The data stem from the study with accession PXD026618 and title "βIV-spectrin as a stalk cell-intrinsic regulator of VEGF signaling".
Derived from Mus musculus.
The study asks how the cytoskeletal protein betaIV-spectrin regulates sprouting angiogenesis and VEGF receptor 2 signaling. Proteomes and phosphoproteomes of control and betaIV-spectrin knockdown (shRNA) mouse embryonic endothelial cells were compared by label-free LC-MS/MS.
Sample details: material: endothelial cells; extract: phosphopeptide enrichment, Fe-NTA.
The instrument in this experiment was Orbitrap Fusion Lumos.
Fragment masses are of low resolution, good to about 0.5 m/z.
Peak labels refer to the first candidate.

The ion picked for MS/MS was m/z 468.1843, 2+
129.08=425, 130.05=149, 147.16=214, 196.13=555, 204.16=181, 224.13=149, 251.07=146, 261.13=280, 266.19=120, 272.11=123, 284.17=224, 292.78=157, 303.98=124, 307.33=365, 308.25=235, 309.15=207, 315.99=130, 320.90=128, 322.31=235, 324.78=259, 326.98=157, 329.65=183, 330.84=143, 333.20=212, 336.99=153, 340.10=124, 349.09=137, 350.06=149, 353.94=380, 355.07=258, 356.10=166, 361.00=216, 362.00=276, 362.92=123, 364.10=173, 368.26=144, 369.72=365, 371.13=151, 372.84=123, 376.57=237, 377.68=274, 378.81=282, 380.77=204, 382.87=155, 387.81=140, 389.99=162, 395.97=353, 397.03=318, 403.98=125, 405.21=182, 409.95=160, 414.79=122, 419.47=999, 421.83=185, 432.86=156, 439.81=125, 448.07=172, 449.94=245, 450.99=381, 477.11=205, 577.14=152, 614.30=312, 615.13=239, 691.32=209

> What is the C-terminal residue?
Residue: lysine (K).

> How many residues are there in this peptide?
Peptide length = 9 residues.

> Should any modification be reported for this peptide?
Yes: phosphorylation on S2.

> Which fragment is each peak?
147.16 -> y1, 204.16 -> y2, 261.13 -> y3, 477.11 -> y5, 614.30 -> y6, 129.08 -> y1-18, 224.13 -> b3-98, 691.32 -> b8-98, 419.47 -> precursor-98^2

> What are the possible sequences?
GS[Phospho]PHSEGGK, confident, 99%